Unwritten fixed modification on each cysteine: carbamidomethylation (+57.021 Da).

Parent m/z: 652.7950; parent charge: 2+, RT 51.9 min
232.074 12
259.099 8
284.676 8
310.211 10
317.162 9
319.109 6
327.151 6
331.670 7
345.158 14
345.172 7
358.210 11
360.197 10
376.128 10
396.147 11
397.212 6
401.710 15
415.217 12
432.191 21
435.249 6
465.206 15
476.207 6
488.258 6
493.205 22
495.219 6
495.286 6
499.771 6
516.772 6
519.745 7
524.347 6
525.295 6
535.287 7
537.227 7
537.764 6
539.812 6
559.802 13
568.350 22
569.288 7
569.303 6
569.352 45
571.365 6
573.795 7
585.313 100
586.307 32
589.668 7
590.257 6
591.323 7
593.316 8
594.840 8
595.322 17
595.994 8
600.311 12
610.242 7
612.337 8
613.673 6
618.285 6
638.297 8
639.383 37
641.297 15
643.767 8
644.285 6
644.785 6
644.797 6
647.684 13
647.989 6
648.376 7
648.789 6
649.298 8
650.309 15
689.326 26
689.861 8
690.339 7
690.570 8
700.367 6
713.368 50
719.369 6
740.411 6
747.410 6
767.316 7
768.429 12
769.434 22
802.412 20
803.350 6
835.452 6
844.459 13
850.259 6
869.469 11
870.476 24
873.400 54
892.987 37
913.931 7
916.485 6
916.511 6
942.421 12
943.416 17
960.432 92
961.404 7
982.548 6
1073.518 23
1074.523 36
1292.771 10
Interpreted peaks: y3 +GQR = 360.20 | y4 +Q = 488.26 | y5 +P = 585.31 | y6 +Q = 713.37 | y7 +C = 873.40 | y8 +S = 960.43 | y9 +I = 1073.52 | b2 +CA = 232.07 | b3 +I = 345.16 | b4 +S = 432.19 | y8-H2O = 942.42 | b3-H2O = 327.15 | a3 = 317.16 | p-NH3++ = 644.29 | int(SCQ) = 376.13 | p-NH3++ 13C = 644.79
Rank 1: CAISCQPQGQR, 0.99
Mods: only the fixed ones
Elemental formula: C50H85N19O18S2
Calculated mass: 1303.5761 Da
Error: -0.5 ppm
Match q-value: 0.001
Neutral mass: 1303.575 Da
Cleavage: one end was not made by the enzyme
Stretches of unproven order: C1-A2, G9-R11

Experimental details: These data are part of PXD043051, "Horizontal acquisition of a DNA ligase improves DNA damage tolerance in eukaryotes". The origin of the sample is Adineta vaga. The sample: material: whole animal soluble protein extract. Enzyme used for proteolysis: trypsin. Run on timsTOF Pro.